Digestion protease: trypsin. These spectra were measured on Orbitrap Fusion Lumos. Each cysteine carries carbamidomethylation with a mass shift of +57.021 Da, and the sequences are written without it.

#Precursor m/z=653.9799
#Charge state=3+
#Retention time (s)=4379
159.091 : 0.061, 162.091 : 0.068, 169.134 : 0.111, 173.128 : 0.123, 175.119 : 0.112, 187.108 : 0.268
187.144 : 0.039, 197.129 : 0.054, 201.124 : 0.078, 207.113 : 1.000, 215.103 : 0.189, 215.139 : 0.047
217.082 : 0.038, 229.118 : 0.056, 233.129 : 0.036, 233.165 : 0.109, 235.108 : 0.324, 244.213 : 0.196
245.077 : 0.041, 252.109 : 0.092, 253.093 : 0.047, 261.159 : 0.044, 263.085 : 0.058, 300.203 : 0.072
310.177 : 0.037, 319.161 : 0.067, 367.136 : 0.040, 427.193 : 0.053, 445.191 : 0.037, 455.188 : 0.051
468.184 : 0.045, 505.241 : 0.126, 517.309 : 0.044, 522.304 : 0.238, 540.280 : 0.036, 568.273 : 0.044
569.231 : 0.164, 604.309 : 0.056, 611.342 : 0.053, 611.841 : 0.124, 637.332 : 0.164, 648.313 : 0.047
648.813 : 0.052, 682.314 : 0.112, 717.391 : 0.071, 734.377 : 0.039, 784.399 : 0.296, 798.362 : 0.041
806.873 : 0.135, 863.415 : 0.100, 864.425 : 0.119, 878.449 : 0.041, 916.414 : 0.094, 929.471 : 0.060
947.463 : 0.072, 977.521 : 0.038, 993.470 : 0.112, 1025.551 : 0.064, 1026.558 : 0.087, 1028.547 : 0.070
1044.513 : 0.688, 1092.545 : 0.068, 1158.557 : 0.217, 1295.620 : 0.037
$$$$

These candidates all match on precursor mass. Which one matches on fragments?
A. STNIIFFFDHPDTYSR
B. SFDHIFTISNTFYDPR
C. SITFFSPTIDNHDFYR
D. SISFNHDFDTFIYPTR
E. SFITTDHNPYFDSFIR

Best fit: E
How many b and y ions does each candidate match? 1 for A, 4 for B, 2 for C, 2 for D and 13 for E.

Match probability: 0.99
Matched peaks:
175.12: y1
522.30: y4
637.33: y5
784.40: y6
947.46: y7
1044.51: y8
1158.56: y9
1295.62: y10
648.31: y10²⁺
806.87: y13²⁺
863.42: y14²⁺
235.11: b2
916.41: b8
798.36: y13-NH3²⁺
207.11: a2
187.14: IT-CO internal
197.13: IT-H2O internal
215.14: IT internal
217.08: TD internal
233.17: FI-CO internal
252.11: HN internal
253.09: DH internal
261.16: FI internal
367.14: DHN internal
455.19: TTDH internal
468.18: TDHN internal
648.81: y10²⁺ M+1